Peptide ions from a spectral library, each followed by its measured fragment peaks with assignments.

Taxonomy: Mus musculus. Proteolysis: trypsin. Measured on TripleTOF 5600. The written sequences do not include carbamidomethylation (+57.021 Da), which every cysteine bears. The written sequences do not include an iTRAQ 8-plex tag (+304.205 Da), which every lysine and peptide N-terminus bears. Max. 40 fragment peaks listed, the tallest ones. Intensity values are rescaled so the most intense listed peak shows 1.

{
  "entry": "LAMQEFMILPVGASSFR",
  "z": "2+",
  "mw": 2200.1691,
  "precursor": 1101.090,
  "msms": [[2200.306, 0.34], [2183.041, 0.23], [1470.750, 0.18], [1453.747, 0.16, "y13"], [1403.750, 0.28], [1290.632, 0.55], [1268.668, 0.17, "b8"], [1177.639, 0.15, "y11"], [1089.576, 0.18], [1024.545, 0.15, "b6"], [988.513, 0.25], [933.520, 0.17, "y9"], [911.452, 0.31], [887.472, 0.16], [820.470, 0.14], [820.438, 0.20], [820.430, 0.21, "y8"], [820.422, 0.18], [816.440, 0.16], [798.363, 0.18], [703.360, 0.23], [667.314, 0.18], [620.368, 0.16, "b3"], [503.272, 0.29], [489.340, 0.19, "b2"], [475.330, 0.29], [475.305, 0.36], [447.318, 0.18], [418.310, 0.14], [418.289, 0.37, "b1"], [376.262, 0.22], [376.257, 0.28], [376.246, 1.00], [305.208, 0.19], [304.226, 0.25], [201.182, 0.21], [175.120, 0.23, "y1"], [147.109, 0.15], [145.112, 0.15], [143.104, 0.17]]
}
Confidence in the match: confident

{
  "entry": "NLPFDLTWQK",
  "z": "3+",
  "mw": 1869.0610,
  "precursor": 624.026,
  "msms": [[1105.622, 0.07, "b7"], [1087.621, 0.10, "b7-H2O"], [1087.587, 0.10], [1004.586, 0.07], [1004.563, 0.09, "b6"], [891.487, 0.64, "b5"], [866.498, 0.07, "y4"], [765.453, 0.12, "y3"], [591.311, 0.07], [579.376, 0.30, "y2"], [562.348, 0.38, "y2-NH3"], [561.368, 0.15, "y2-H2O"], [532.340, 1.00, "b2"], [531.341, 0.08], [520.333, 0.08], [504.345, 0.37, "a2"], [451.316, 0.54, "y1"], [419.254, 0.96, "b1"], [418.251, 0.11], [376.250, 0.15], [360.156, 0.42, "PFD internal"], [305.207, 0.11], [298.118, 0.07], [260.141, 0.07], [221.196, 0.11], [219.194, 0.25], [217.137, 0.09], [203.184, 0.15], [201.184, 0.41], [201.126, 0.08], [190.001, 0.09], [187.090, 0.08], [170.061, 0.17], [159.093, 0.66, "immonium W"], [147.110, 0.12], [145.107, 0.12], [143.100, 0.09], [141.099, 0.17], [132.081, 0.14], [130.064, 0.09]]
}
Confidence in the match: confident

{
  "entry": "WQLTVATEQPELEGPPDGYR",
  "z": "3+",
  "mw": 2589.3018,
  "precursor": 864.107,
  "msms": [[1726.896, 0.28], [1422.740, 0.11], [1422.692, 0.12], [1361.737, 0.17, "b9"], [1230.610, 0.16], [1229.582, 1.00, "y11"], [1229.551, 0.25], [1132.522, 0.12, "y10"], [1086.621, 0.12, "b7-H2O"], [1003.589, 0.29, "b6"], [1003.496, 0.20, "y9"], [932.554, 0.29, "b5"], [932.524, 0.11], [914.546, 0.12], [914.542, 0.10, "b5-H2O"], [914.522, 0.10], [890.401, 0.33, "y8"], [833.490, 0.30, "b4"], [833.468, 0.20], [815.471, 0.47, "b4-H2O"], [815.468, 0.15], [789.455, 0.16], [761.356, 0.96, "y7"], [744.337, 0.11, "y7-NH3"], [732.434, 0.34, "b3"], [704.339, 0.43, "y6"], [644.306, 0.09], [619.346, 0.57, "b2"], [607.285, 0.11, "y5"], [491.290, 0.33, "b1"], [463.293, 0.10, "a1"], [395.205, 0.85, "y3"], [340.188, 0.11, "PEL internal"], [338.135, 0.10], [305.209, 0.10], [227.102, 0.36, "PE internal"], [201.183, 0.12], [199.107, 0.17, "PE-CO internal"], [175.118, 0.23, "y1"], [143.102, 0.11]]
}
Confidence in the match: confident

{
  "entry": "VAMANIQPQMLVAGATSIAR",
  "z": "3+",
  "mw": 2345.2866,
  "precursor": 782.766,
  "msms": [[1388.725, 0.04, "b10"], [1314.777, 0.05], [1314.723, 0.70, "y13"], [1217.664, 0.07, "y12"], [1089.604, 0.32, "y11"], [1032.582, 0.75, "b7"], [1004.580, 0.04, "a7"], [958.570, 0.30, "y10"], [921.557, 0.04], [904.522, 0.34, "b6"], [904.518, 0.05], [876.520, 0.04], [845.484, 0.55, "y9"], [791.436, 1.00, "b5"], [790.425, 0.05], [763.440, 0.07, "a5"], [746.418, 0.66, "y8"], [677.392, 0.30, "b4"], [675.379, 0.49, "y7"], [633.343, 0.06], [618.356, 0.07, "y6"], [606.353, 0.38, "b3"], [578.357, 0.06, "a3"], [547.323, 0.06, "y5"], [475.315, 0.41, "b2"], [474.318, 0.04], [470.242, 0.12, "PQML internal"], [446.274, 0.05, "y4"], [404.279, 0.45, "b1"], [376.281, 0.06, "a1"], [357.159, 0.26, "PQM internal"], [337.151, 0.07], [305.210, 0.07, "intact tag"], [229.130, 0.06, "y2-NH3"], [226.119, 0.55, "QP internal"], [219.194, 0.04], [198.124, 0.08, "QP-CO internal"], [175.119, 0.13, "y1"], [145.105, 0.06], [143.102, 0.04]]
}
Confidence in the match: confident